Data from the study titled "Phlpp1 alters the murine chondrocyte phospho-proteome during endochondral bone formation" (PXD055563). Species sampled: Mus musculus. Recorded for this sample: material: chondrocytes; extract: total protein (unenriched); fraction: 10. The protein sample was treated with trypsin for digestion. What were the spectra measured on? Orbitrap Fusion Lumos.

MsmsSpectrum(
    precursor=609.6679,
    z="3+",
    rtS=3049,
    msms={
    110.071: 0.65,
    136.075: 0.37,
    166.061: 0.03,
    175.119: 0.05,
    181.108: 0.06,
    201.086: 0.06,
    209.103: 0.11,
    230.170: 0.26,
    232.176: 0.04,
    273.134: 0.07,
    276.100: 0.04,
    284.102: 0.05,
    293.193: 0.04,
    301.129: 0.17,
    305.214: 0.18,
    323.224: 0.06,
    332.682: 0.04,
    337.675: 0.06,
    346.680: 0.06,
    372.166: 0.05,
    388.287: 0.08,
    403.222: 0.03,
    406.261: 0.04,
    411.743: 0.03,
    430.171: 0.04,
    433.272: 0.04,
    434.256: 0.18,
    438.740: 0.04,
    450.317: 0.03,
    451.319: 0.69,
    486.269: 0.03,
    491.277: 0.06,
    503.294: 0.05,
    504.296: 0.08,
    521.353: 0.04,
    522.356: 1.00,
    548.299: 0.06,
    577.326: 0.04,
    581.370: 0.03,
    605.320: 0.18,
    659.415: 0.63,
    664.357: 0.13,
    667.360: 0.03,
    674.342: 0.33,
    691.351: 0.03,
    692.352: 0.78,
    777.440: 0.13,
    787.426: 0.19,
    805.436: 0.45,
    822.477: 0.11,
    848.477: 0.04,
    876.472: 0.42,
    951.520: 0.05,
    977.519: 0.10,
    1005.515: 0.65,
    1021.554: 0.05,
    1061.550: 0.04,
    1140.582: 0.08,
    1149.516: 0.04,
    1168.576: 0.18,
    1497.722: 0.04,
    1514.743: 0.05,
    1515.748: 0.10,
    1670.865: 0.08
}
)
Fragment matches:
451.32 → y1 +K[TMTpro]
522.36 → y2 +A
659.42 → y3 +H
822.48 → y4 +Y
411.74 → y4^2
951.52 → y5 +E
434.26 → b1 +[TMTpro]-E
491.28 → b2 +G
548.30 → b3 +G
605.32 → b4 +G
692.35 → b5 +S
805.44 → b6 +L
876.47 → b7 +A
1005.52 → b8 +E
1168.58 → b9 +Y
674.34 → b5-18
787.43 → b6-18
406.26 → a1
577.33 → a4
664.36 → a5
777.44 → a6
848.48 → a7
977.52 → a8
1140.58 → a9
181.11 → internal HA-28
201.09 → internal AE
209.10 → internal HA
273.13 → internal YH-28
301.13 → internal YH
372.17 → internal YHA
430.17 → internal EYH
110.07 → immonium H
136.08 → immonium Y
305.21 → whole tag
Best hit: [TMTpro]-EGGGSLAEYHAK[TMTpro] [very high]
Chemical formula: C68[13C]14H129N17[15N]4O25
Monoisotopic mass: 1825.9820 Da
Precursor error: -0.0 ppm
Share of listed intensity explained: 83%
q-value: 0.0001
Stretches of unproven order: none